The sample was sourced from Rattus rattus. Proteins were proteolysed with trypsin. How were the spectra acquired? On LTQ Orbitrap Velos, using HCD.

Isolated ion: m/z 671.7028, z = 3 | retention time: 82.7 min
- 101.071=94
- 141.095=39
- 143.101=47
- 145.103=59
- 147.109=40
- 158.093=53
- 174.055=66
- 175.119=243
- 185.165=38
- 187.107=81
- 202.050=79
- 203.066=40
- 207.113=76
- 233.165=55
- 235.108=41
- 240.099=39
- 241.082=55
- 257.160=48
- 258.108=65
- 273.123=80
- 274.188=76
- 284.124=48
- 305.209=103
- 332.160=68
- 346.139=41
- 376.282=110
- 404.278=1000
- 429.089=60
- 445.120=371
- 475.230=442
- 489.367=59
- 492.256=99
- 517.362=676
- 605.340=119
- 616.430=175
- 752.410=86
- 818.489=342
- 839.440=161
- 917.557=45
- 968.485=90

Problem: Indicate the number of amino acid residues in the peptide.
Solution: A total of 14 residues.

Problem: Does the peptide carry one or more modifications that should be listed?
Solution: Yes, an iTRAQ 8-plex tag on the N-terminus and dioxidation on W12.

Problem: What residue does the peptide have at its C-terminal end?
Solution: R = arginine.

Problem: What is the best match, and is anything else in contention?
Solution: [iTRAQ8plex]-VIVSDVQESFIW[Dioxidation]VR - 0.90

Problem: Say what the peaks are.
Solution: 175.119 y1, 274.188 y2, 492.256 y3, 605.340 y4, 752.410 y5, 839.440 y6, 968.485 y7, 404.278 b1, 517.362 b2, 616.430 b3, 818.489 b5, 917.557 b6, 158.093 y1-NH3, 257.160 y2-NH3, 475.230 y3-NH3, 376.282 a1, 489.367 a2, 187.107 internal VS, 203.066 internal SD, 207.113 internal SF-CO, 235.108 internal SF, 240.099 internal QE-H2O, 258.108 internal QE, 332.160 internal IW[Dioxidation], 101.071 immonium Q, 305.209 intact tag

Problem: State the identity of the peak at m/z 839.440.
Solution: Assignment for m/z 839.440: y6, i.e. the last 6 residues (SFIWVR), charge 1+.